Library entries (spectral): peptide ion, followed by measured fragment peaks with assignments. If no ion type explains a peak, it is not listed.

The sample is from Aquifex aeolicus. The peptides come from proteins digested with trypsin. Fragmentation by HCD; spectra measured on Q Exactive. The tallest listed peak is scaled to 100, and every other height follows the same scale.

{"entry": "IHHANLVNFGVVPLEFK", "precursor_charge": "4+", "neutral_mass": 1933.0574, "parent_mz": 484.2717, "moz": [183.149, 197.128, 205.097, 211.144, 214.118, 234.124, 243.134, 251.150, 262.118, 276.171, 277.118, 287.148, 294.181, 317.184, 319.140, 340.187, 343.690, 366.720, 388.208, 393.224, 405.213, 423.224, 436.247, 441.733, 450.246, 487.255, 509.783, 523.781, 536.308, 543.779, 552.291, 573.290, 601.823, 615.350, 633.361, 658.379, 686.373, 732.430, 757.444, 785.442, 831.496, 899.484, 1086.546, 1103.574], "relInt": [17, 2, 3, 17, 2, 5, 3, 4, 10, 3, 2, 3, 23, 34, 8, 29, 10, 3, 4, 15, 14, 11, 3, 5, 52, 10, 6, 16, 13, 12, 38, 9, 4, 3, 100, 5, 19, 13, 2, 19, 3, 19, 3, 24], "ion": ["internal PL-CO", "internal VP", "internal FG", "internal PL", "internal VN", "internal NF-CO", "internal LE", "b2", "internal NF", "y2-H2O", "internal EF", "b5++", "y2", "y5++", "internal NFG", "internal PLE", "b6++", "y6++", "b3", "b7++", "y3-H2O", "y3", "y8-NH3++", "b8-NH3++", "b8++", "internal PLEF", "y9-NH3++", "b9++", "y4", "b10-NH3++", "b10++", "b5", "b11++", "y5-H2O", "y5", "a6", "b6", "y6", "a7", "b7", "y7", "b8", "b10-NH3", "b10"]}
Match confidence: 99%

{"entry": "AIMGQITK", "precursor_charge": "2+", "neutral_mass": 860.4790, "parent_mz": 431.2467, "moz": [157.134, 185.129, 186.087, 215.139, 230.151, 248.161, 299.171, 317.128, 339.186, 343.198, 361.245, 400.220, 472.278, 489.304, 546.325, 659.359, 677.365, 790.449], "relInt": [100, 24, 4, 2, 2, 15, 2, 24, 2, 2, 9, 2, 2, 3, 30, 2, 93, 2], "ion": ["a2", "b2", "internal GQ", "internal IT", "y2-H2O", "y2", "internal GQI", "internal MGQ", "y6++", "internal QIT", "y3", "internal GQIT", "y4-NH3", "y4", "y5", "y6-H2O", "y6", "y7"]}
Match confidence: 99%

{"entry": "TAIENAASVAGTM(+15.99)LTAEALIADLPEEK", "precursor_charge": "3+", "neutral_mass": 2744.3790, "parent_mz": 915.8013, "moz": [173.092, 201.087, 227.102, 243.134, 258.144, 272.125, 276.155, 286.176, 300.156, 302.133, 356.144, 415.221, 502.250, 529.260, 583.273, 600.298, 615.336, 654.310, 671.333, 730.361, 740.360, 801.398, 839.426, 857.431, 910.459, 928.471, 1027.566, 1098.605, 1227.647, 1298.683, 1399.729], "relInt": [14, 8, 6, 5, 7, 5, 13, 10, 5, 6, 10, 7, 100, 6, 10, 13, 34, 10, 13, 33, 6, 53, 19, 9, 7, 10, 27, 21, 20, 19, 14], "ion": ["b2", "internal AE", "internal PE", "internal IE", "y2-H2O", "internal AEA", "y2", "b3", "internal IAD", "internal TAE", "internal PEE", "b4", "y4", "b5", "b6-NH3", "b6", "y5", "b7-NH3", "b7", "y6", "b8-H2O", "y7", "b9-H2O", "b9", "b10-H2O", "b10", "y9", "y10", "y11", "y12", "y13"]}
Match confidence: 99%